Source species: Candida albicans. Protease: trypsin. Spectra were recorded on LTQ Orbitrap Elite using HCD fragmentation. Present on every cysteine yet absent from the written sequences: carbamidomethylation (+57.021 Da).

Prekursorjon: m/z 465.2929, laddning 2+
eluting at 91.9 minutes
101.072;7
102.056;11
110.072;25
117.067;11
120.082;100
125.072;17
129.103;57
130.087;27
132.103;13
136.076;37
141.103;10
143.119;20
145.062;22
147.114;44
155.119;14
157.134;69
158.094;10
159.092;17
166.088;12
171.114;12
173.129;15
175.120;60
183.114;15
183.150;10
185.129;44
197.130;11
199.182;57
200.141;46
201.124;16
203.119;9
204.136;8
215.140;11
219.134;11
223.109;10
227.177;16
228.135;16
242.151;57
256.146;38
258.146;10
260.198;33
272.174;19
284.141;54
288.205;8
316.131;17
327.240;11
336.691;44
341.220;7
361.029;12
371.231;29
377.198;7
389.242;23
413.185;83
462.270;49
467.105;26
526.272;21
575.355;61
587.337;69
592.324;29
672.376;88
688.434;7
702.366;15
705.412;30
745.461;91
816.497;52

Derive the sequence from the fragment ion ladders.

The precursor m/z of 465.2929 at charge 2+ translates to a neutral mass of 928.571 Da.

The y ladder begins at 19.018 (water plus a proton) and is read from the C-terminus:
y1 175.120: +156.102 = R
y2 288.205: +113.085 = L/I
y4 462.270: +174.065 = maybe S + S
y5 575.355: +113.085 = L/I
y6 688.434: +113.079 = L/I
y7 745.461: +57.027 = G
y8 816.497: +71.036 = A
MH+ - last y ion: 113.08 = L/I

b ions: N-terminus first, starting mass one proton (1.007):
b2 185.129: +184.122 = a mass that would fit A + L/I
b3 242.151: +57.022 = G

So far the sequence reads LAGLL<174.065>LR, with masses in place of the unread parts. Any L could be I.

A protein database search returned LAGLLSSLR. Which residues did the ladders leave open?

174.065 = SS (calculated 174.064)
The peptide's calculated mass is 928.571 Da.

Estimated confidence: confident, 99%
Annotated peaks: a2 157.13, y1-NH3 158.09, y1 175.12, b2 185.13, b3 242.15, y2 288.21, GLLS internal 371.23, y4 462.27, y5 575.36, y6 688.43, y7 745.46, y8 816.50